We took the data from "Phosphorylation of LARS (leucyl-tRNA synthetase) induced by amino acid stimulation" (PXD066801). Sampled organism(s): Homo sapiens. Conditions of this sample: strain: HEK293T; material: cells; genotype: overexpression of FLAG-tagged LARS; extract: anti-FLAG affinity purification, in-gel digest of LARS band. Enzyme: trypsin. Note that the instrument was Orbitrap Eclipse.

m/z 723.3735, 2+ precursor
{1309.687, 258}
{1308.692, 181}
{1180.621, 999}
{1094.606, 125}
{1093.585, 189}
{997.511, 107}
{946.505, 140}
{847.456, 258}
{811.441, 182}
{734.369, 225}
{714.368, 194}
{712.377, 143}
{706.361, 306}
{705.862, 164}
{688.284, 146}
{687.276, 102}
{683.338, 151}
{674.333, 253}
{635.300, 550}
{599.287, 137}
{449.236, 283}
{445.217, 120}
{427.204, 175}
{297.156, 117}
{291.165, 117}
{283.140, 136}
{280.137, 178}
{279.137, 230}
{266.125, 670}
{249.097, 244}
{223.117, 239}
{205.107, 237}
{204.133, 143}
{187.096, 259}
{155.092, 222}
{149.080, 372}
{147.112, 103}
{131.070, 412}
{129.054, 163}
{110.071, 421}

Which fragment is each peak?
147.11: y1 +K | 204.13: y2 +G | 291.17: y3 +S | 449.24: y5 +TG | 635.30: y7 +GE | 734.37: y8 +V | 847.46: y9 +L | 946.51: y10 +V | 1093.59: y11 +F | 1180.62: y12 +S | 1308.69: y13 +Q | 266.13: b2 +HQ | 599.29: b5 +SFV | 712.38: b6 +L | 811.44: b7 +V | 997.51: b9 +GE | 249.10: b2-NH3 | 714.37: precursor-H2O^2 | 110.07: imm. H | 1309.69: y13 M+1

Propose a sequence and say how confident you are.
- HQSFVLVGETGSGK	secure

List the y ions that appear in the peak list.
y1, y2, y3, y5, y7, y8, y9, y10, y11, y12 and y13.

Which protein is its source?
ATP-dependent RNA helicase DHX15 (DHX15, O43143), residues 153 to 166.

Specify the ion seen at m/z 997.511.
m/z 997.511 = b9; the first 9 residues (HQSFVLVGE), charge 1+.